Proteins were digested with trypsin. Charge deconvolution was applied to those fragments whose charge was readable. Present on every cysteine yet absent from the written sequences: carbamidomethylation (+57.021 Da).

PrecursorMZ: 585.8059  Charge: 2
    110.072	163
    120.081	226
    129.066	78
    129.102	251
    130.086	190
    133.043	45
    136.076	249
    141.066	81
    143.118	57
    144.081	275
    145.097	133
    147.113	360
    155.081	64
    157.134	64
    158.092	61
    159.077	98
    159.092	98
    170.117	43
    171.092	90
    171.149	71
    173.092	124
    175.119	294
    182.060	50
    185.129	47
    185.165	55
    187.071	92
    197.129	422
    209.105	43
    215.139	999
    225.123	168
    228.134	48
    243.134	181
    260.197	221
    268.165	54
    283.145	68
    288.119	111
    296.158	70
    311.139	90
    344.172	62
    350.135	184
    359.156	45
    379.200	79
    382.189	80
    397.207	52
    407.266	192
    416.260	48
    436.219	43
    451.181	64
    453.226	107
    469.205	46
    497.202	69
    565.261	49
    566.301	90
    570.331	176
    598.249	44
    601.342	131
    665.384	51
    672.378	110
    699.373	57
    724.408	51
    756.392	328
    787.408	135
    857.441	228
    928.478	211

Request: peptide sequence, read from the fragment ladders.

The precursor ion (m/z 585.8059, charge 2+) has a neutral mass of 1169.597 Da.

In the y series, reading runs from the C-terminus and begins at water plus a proton (19.018):
y1 147.113: +128.095 = K
y2 260.197: +113.084 = L/I
y3 407.266: +147.069 = F
y4 570.331: +163.065 = Y
y5 699.373: +129.042 = E
y6 756.392: +57.019 = G
y7 857.441: +101.049 = T
y8 928.478: +71.037 = A
Final y -> MH+: 242.13 = a gap consistent with E + L/I, or K + N

So far the sequence reads <242.13>ATGEYFLK, with masses in place of the unread parts. Mass does not tell L from I, so L stands for either.

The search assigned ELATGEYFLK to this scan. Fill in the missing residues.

- EL: calculated 242.127, observed 242.13
Total: 1169.597 Da calculated, 1169.597 Da from the precursor.

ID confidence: very strong, 99%
Assigned peaks: y1 +K (147.11), y2 +L (260.20), y3 +F (407.27), y4 +Y (570.33), y5 +E (699.37), y6 +G (756.39), y7 +T (857.44), y8 +A (928.48), b2 +EL (243.13), y1-H2O (129.10), y1-NH3 (130.09), b2-H2O (225.12), b3-H2O (296.16), b4-H2O (397.21), a2 (215.14), int TG-H2O (141.07), int AT-CO (145.10), int AT-H2O (155.08), int LA-CO (157.13), int TG (159.08), int AT (173.09), int LA (185.13), int GE (187.07), int YF-CO (283.15), int TGE (288.12), int YF (311.14), int GEY (350.14), int ATGE (359.16), int TGEY (451.18), int GEYF (497.20), F immonium (120.08), Y immonium (136.08)